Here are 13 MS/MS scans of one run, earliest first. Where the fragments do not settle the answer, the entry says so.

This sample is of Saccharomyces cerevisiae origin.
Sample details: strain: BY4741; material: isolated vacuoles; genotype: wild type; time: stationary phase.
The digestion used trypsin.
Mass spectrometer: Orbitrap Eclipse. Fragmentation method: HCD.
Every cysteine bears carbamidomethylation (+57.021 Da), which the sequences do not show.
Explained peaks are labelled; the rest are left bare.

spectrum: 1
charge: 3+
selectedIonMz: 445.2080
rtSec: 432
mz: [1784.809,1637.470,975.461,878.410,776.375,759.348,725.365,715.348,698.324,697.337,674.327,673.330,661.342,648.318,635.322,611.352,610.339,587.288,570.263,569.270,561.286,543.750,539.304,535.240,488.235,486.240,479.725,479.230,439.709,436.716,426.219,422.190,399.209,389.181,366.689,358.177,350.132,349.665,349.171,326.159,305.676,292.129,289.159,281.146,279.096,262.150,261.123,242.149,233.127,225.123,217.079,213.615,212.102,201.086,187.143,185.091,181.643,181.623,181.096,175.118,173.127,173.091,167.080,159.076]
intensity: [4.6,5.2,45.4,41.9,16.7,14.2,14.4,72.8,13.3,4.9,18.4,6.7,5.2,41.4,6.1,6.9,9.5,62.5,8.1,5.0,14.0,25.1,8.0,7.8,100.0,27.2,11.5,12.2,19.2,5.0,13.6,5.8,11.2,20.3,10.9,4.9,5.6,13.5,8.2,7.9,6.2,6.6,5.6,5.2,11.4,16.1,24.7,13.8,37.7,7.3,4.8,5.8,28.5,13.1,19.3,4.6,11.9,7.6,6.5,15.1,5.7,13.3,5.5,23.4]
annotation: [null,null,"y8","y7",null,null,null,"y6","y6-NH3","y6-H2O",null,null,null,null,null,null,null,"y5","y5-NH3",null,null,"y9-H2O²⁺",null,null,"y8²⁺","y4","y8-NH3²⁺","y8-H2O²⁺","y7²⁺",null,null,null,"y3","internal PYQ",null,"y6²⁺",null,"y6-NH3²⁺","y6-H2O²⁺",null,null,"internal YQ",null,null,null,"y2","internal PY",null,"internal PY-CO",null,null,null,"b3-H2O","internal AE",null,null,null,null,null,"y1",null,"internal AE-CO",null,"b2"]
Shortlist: {"ASAEPYQTSHSR": 0.99}
Protein match: Uncharacterized TLC domain-containing protein YPR114W (YPR114W, Q06107)
Protein's organism: Saccharomyces cerevisiae
Neutral mass: 1332.602 Da
Order not fixed by the main ion series: A1-S2, A3-E4

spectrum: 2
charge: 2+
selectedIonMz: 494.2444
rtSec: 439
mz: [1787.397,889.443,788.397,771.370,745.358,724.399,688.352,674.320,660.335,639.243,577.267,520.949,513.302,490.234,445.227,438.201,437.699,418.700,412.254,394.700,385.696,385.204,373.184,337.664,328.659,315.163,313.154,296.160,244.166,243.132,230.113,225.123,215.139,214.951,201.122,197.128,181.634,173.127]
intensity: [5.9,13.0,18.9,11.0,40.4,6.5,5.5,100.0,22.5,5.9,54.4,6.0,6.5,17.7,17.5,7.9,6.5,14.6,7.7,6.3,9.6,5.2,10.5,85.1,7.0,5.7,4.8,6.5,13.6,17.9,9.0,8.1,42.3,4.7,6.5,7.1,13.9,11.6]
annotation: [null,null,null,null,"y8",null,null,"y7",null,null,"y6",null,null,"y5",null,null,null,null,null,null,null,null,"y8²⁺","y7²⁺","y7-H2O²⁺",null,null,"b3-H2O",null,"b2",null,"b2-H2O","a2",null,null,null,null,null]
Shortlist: {"EIAPSGSNGR": 0.90}
Protein match: Pyruvate dehydrogenase complex protein X component, mitochondrial (PDX1, P16451)
Protein's organism: Saccharomyces cerevisiae
Neutral mass: 986.474 Da
Order not fixed by the main ion series: E1-I2, G6-R10
Apparently also in the isolation window: VTQM[Oxidation]TPAPK, charge 2, m/z 494.76; its peaks: b2 201.122, y2 244.166, y4 412.254, y5 513.302, y6 660.335, y7 788.397, y8 889.443

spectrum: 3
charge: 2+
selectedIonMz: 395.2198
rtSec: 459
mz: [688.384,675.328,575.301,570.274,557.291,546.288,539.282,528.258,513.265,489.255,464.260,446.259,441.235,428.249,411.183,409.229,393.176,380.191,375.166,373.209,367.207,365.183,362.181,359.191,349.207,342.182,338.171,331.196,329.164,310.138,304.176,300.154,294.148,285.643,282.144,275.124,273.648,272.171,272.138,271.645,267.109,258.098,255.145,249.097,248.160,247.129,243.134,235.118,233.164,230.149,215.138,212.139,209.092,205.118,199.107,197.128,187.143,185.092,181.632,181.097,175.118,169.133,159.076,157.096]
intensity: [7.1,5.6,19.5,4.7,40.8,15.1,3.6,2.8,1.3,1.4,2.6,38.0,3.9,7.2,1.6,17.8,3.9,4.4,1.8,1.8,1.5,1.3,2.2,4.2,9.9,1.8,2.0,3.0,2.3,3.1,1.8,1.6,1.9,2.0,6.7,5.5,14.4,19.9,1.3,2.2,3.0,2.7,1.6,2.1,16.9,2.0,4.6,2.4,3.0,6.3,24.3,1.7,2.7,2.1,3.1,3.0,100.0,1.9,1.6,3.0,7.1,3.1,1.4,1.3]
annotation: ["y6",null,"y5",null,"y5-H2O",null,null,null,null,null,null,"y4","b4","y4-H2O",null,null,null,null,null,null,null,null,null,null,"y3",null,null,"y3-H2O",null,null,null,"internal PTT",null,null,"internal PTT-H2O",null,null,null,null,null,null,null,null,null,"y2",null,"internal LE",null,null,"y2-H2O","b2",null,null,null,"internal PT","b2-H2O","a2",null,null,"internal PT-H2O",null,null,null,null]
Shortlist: {"TLEPTTK": 0.99}
Protein match: Serine hydroxymethyltransferase, mitochondrial (SHM1, P37292)
Protein's organism: Saccharomyces cerevisiae
Neutral mass: 788.425 Da
Order not fixed by the main ion series: T6-K7

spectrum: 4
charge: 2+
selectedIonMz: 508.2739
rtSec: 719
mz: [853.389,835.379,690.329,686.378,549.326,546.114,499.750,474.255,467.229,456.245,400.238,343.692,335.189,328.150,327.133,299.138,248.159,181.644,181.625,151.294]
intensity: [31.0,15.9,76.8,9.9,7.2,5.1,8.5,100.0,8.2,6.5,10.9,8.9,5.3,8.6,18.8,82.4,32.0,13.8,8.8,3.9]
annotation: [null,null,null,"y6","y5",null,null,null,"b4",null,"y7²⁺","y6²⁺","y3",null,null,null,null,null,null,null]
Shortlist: {"TDLHITTSK": 0.90}
Protein match: Vacuolar protein sorting-associated protein 33 (VPS33, P20795)
Protein's organism: Saccharomyces cerevisiae
Neutral mass: 1014.533 Da
Order not fixed by the main ion series: T1-D2, I5-T6, T7-K9

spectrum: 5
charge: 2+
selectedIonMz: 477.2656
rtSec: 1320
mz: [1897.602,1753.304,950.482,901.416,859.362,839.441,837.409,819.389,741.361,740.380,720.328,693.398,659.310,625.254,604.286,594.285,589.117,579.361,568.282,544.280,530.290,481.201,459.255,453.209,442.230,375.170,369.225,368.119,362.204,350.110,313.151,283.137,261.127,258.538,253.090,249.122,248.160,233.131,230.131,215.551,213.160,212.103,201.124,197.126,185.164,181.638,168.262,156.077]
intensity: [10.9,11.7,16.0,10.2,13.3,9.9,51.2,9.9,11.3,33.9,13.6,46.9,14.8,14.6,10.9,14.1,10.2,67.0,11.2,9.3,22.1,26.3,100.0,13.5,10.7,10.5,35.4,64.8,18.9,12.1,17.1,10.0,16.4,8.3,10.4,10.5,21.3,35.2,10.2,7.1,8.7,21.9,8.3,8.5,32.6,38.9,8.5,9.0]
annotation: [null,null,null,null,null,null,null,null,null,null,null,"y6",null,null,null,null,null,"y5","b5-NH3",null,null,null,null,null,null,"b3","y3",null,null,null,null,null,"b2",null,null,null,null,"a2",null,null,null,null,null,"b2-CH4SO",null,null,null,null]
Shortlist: {"M[Oxidation]INPLPPR": 0.90}
Protein match: Sporulation protein RMD8 (RMD8, P43620)
Protein's organism: Saccharomyces cerevisiae
Neutral mass: 952.517 Da
Order not fixed by the main ion series: M1-I2, P4-L5, P6-R8
Apparently also in the isolation window: IDDHLGSYAPNTK, charge 3, m/z 477.57; its peaks: y2 248.160, y3 362.204, y4 459.255, b4 481.201, y5 530.290, b5 594.285, y8 837.409

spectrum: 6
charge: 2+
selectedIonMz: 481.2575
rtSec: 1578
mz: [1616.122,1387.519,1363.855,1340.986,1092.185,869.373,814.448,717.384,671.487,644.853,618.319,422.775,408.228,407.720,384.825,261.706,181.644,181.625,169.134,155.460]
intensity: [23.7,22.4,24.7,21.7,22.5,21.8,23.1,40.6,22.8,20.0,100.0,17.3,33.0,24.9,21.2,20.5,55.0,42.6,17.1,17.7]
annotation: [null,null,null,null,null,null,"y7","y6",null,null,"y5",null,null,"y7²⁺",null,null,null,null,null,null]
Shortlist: {"FPVSELNR": 0.90}
Neutral mass: 960.500 Da
Order not fixed by the main ion series: S4-R8

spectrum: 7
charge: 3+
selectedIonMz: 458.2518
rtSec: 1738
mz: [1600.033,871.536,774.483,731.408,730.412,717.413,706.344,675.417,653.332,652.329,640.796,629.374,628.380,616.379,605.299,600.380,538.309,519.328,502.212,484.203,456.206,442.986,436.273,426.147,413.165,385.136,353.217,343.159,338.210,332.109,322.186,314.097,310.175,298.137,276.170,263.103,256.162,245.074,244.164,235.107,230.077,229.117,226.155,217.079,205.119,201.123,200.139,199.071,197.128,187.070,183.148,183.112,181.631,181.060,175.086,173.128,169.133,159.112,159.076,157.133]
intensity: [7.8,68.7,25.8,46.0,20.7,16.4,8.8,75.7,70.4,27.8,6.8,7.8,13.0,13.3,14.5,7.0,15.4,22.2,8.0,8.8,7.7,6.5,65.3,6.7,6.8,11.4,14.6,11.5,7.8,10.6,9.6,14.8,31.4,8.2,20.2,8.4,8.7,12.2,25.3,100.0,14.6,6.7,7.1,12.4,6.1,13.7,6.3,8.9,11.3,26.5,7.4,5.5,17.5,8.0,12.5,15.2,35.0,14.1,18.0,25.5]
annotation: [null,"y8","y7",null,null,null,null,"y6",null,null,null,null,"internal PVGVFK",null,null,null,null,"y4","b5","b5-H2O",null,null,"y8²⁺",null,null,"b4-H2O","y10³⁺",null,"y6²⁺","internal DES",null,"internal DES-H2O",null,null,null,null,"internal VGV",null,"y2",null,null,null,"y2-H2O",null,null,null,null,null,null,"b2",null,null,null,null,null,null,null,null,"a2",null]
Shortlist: {"ADESVPVGVFKPK": 0.99}
Protein match: Phosphatidylinositol 4-kinase LSB6 (LSB6, P42951)
Protein's organism: Saccharomyces cerevisiae
Neutral mass: 1371.734 Da
Order not fixed by the main ion series: A1-D2, S4-V5, G8-V9, F10-K11, P12-K13

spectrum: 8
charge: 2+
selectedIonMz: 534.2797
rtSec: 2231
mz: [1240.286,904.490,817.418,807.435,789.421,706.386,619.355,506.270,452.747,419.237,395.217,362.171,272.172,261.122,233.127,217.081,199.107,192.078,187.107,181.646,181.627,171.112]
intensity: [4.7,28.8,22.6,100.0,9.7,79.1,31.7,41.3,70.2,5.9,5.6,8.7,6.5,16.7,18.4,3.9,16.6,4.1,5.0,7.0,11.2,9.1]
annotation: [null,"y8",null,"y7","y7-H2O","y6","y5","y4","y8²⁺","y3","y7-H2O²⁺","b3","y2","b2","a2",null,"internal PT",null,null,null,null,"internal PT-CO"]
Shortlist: {"YPTSISFPR": 0.99}
Protein match: Uncharacterized SVF1-like protein YLR225C (YLR225C, Q05948)
Protein's organism: Saccharomyces cerevisiae
Neutral mass: 1066.545 Da
Order not fixed by the main ion series: P8-R9

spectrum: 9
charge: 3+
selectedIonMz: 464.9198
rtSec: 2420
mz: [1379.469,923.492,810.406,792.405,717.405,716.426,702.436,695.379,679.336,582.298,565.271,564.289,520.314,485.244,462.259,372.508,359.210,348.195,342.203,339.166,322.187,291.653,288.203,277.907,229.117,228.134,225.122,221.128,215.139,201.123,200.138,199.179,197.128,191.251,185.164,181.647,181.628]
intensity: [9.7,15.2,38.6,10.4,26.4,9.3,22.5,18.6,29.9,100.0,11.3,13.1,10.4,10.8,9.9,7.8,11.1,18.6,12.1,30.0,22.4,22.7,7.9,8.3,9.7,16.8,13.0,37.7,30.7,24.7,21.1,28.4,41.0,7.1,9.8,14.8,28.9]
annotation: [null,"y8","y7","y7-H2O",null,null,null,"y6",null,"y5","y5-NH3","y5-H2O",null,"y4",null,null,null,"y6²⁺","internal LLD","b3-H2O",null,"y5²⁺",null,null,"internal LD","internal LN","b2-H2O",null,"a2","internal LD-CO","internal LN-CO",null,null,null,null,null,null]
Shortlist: {"ELNLLDLPSNHK": 0.90}
Protein match: FAS1 domain-containing protein YLR001C (YLR001C, Q07895)
Protein's organism: Saccharomyces cerevisiae
Neutral mass: 1391.738 Da
Order not fixed by the main ion series: E1-L4, S9-K12

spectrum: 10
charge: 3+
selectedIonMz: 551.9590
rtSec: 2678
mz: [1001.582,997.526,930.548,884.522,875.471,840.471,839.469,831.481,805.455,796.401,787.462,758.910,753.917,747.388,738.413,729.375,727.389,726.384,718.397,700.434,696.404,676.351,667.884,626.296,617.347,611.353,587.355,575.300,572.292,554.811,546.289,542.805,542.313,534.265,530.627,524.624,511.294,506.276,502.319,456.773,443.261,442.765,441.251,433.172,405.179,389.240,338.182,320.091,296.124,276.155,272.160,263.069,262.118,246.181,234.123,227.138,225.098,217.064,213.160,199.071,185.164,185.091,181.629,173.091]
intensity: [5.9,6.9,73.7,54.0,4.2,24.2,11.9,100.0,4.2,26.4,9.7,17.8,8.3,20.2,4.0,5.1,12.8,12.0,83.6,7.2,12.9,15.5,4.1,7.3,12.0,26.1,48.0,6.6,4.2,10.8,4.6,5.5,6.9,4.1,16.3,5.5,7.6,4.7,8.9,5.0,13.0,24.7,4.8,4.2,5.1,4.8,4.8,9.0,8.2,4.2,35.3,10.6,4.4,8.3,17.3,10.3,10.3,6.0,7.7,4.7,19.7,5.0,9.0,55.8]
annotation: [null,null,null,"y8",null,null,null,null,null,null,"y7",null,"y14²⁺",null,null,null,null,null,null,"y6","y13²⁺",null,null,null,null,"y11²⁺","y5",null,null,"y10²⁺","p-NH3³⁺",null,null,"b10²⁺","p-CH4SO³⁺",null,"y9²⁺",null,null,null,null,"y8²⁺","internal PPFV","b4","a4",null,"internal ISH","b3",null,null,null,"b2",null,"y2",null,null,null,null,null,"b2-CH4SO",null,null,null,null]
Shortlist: {"M[Oxidation]DGIISHPSIPPFVK": 0.99}
Protein match: Pore membrane protein of 33 kDa (POM33, Q12164)
Protein's organism: Saccharomyces cerevisiae
Neutral mass: 1652.855 Da
Order not fixed by the main ion series: P11-F13, V14-K15
Apparently also in the isolation window: M[Oxidation]HLIDLGIATEAEVK, charge 3, m/z 552.63; its peaks: y5 575.300, b5 626.296, y6 676.351, y7 747.388, b7 796.401

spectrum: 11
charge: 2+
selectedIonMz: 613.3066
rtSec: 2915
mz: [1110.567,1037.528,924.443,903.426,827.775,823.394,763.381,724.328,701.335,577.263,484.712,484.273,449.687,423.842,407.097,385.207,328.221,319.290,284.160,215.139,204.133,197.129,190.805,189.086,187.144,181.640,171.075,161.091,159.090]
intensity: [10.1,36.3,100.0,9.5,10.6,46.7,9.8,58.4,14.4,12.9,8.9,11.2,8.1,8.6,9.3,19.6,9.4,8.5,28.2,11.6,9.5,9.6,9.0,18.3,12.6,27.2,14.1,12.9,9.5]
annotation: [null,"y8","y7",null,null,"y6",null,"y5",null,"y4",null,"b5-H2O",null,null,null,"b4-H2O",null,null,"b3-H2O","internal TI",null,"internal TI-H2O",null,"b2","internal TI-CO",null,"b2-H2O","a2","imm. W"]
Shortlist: {"STITVFDWEK": 0.99}
Protein match: Target of rapamycin complex 1 subunit KOG1 (KOG1, P38873)
Protein's organism: Saccharomyces cerevisiae
Neutral mass: 1224.599 Da
Order not fixed by the main ion series: S1-T2, D7-K10

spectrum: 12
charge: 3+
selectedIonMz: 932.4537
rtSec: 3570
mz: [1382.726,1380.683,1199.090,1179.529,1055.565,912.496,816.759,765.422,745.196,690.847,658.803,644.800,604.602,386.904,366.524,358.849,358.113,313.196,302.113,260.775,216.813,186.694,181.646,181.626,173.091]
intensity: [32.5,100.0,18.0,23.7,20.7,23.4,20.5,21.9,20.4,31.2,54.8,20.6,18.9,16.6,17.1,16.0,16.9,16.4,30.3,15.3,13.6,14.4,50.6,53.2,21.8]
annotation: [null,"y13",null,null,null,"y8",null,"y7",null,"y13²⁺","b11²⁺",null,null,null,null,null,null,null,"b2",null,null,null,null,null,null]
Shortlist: {"DWVDGHLIQDHVPNDAAFGYLSGIR": 0.90}
Protein match: Chromatin structure-remodeling complex subunit SFH1 (SFH1, Q06168)
Protein's organism: Saccharomyces cerevisiae
Neutral mass: 2794.339 Da
Order not fixed by the main ion series: D1-W2, V3-H11, P13-A17, G19-R25

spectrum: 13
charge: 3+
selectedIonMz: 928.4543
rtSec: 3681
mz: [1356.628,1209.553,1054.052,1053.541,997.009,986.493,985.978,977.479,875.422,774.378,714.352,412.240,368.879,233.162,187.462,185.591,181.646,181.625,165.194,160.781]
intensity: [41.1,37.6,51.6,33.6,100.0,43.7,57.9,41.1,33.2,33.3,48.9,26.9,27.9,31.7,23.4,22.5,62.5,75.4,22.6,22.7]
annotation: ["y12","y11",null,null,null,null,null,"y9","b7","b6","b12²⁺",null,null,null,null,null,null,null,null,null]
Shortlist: {"RVEEIM[Oxidation]TPIENVFTMSADTILDDK": 0.60, "other": 0.40}
Neutral mass: 2782.341 Da